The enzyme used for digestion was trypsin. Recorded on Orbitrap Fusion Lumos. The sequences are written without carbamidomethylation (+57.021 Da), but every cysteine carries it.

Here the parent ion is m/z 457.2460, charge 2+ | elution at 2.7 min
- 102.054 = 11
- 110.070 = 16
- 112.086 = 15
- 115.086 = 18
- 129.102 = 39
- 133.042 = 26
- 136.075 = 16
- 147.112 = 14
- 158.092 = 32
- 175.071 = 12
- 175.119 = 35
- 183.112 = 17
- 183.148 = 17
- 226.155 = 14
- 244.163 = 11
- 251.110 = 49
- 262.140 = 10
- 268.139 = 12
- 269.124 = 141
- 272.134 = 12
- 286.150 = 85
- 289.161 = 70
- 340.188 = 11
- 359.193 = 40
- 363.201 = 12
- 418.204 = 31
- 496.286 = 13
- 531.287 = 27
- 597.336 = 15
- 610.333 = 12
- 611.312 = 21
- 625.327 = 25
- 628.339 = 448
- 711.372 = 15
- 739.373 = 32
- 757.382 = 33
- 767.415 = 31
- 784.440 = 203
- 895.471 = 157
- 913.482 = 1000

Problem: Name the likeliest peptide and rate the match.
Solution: ERPLEGGR [very strong]

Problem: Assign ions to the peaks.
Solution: 102.05 a_1, 112.09 imm R-NH3, 158.09 y_1-NH3, 175.12 y_1, 268.14 b_2-H2O, 269.12 b_2-NH3, 272.13 y_3-NH3, 286.15 b_2, 289.16 y_3, 340.19 PLE internal, 418.20 y_4, 496.29 b_4, 531.29 y_5, 597.34 a_5, 610.33 y_6-H2O, 611.31 y_6-NH3, 625.33 b_5, 628.34 y_6, 711.37 a_7, 739.37 b_7, 767.42 y_7-NH3, 784.44 y_7, 913.48 parent

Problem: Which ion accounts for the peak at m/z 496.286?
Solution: Identity of m/z 496.286: b_4 - the first 4 residues (ERPL), charge 1+.

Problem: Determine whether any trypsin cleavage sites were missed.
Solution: None were missed.